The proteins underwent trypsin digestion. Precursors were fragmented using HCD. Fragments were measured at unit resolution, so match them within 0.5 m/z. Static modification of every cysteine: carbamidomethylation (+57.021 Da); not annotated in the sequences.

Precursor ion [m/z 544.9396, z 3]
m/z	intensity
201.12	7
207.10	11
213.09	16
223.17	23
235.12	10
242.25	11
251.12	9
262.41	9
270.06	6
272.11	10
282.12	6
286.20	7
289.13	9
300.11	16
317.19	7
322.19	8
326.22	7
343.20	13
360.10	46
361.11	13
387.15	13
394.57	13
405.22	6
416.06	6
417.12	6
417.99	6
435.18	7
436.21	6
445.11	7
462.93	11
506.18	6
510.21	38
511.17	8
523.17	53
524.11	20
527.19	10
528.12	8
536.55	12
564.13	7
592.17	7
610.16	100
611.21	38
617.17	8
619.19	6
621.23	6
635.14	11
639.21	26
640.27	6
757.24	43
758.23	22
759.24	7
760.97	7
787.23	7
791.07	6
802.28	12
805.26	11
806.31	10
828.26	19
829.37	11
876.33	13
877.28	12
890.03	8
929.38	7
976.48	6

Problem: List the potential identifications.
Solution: IKPDSYTAFSYANR
Probability: 99%
Competing matches: -

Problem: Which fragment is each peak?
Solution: 289.13 is y2, 360.10 is y3, 523.17 is y4, 610.16 is y5, 757.24 is y6, 828.26 is y7, 929.38 is y8, 805.26 is b7, 876.33 is b8, 272.11 is y2-NH3, 506.18 is y4-NH3, 592.17 is y5-H2O, 322.19 is b3-NH3, 394.57 is b7-NH3++ or b7-H2O++, 361.11 is y3 13C, 524.11 is y4 13C, 611.21 is y5 13C, 758.23 is y6 13C, 829.37 is y7 13C

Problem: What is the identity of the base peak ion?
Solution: Assignment for m/z 610.16: y5, i.e. the last 5 residues (SYANR), charge 1+.

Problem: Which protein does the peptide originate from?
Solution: Uncharacterized protein YkuK (ykuK, O34776), residues 156 to 169.

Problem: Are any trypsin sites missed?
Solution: Count: 0.